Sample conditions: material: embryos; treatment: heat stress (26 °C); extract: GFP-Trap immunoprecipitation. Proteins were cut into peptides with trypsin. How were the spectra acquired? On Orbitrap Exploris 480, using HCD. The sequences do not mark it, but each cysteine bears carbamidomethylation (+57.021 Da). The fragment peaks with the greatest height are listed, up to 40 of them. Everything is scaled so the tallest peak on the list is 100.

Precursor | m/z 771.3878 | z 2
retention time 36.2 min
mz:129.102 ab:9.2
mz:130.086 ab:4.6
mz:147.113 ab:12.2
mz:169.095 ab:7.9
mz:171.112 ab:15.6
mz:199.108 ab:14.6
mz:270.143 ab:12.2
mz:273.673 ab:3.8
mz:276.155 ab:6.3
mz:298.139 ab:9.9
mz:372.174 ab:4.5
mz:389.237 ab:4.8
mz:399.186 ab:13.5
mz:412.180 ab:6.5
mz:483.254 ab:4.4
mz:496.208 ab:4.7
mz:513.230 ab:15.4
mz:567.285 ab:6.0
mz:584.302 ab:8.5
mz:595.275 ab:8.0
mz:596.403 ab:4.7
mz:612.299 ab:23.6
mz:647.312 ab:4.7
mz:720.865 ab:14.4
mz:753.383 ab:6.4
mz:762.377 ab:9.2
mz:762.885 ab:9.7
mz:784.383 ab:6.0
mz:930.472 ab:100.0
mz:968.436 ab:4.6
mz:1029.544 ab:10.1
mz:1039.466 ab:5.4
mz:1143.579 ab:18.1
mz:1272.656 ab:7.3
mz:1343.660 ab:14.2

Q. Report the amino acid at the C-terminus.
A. Lysine, symbol K.

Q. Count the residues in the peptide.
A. A total of 14 residues.

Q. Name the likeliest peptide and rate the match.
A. TPAENVPSVEELEK, 99%

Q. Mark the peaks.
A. 129.102 y1-H2O; 130.086 y1-NH3; 147.113 y1; 169.095 internal PA; 171.112 a2; 199.108 b2; 270.143 b3; 276.155 y2; 298.139 internal PAE; 372.174 internal EEL; 389.237 y3; 399.186 b4; 412.180 internal PAEN; 496.208 b5-NH3; 513.230 b5; 584.302 a6; 595.275 b6-NH3; 612.299 b6; 647.312 y5; 720.865 y13++; 762.377 precursor-H2O++; 762.885 precursor-NH3++; 930.472 y8; 1029.544 y9; 1143.579 y10; 1272.656 y11; 1343.660 y12

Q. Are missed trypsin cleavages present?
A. Missed sites: 0.